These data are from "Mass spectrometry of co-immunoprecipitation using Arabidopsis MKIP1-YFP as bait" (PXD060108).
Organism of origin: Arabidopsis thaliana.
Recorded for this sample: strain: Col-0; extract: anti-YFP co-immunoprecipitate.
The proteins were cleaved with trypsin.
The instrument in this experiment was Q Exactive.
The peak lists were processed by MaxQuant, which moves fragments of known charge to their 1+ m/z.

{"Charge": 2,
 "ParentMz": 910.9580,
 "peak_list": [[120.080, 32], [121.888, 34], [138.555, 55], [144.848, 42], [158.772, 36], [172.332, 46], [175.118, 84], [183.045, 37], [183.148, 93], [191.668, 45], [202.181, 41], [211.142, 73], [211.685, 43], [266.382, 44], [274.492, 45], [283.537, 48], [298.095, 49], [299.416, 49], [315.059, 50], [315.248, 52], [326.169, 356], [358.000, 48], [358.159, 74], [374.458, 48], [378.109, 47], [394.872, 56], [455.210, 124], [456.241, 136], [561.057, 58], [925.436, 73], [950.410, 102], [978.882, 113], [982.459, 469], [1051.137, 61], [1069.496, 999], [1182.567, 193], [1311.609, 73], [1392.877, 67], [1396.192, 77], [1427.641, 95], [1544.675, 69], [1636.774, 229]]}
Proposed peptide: ALPLDELSGTFEEMIR, 0.90
Mods: none; Monoisotopic mass: 1819.9026 Da; Mass error: -0.6 ppm; Matched intensity: 63%; Backbone bonds with an ion: 7 of 15; Order not shown by the fragments: A1-L2, P3-D5, T10-I15
Fragment matches: 1069.496 -> y9; 982.459 -> y8; 326.169 -> int PLD; 1636.774 -> y14; 1182.567 -> y10; 455.210 -> int PLDE; 183.148 -> int LP-28; 175.118 -> y1; 358.159 -> int LDE; 1311.609 -> y11; 925.436 -> y7; 211.142 -> int LP; 120.080 -> immonium F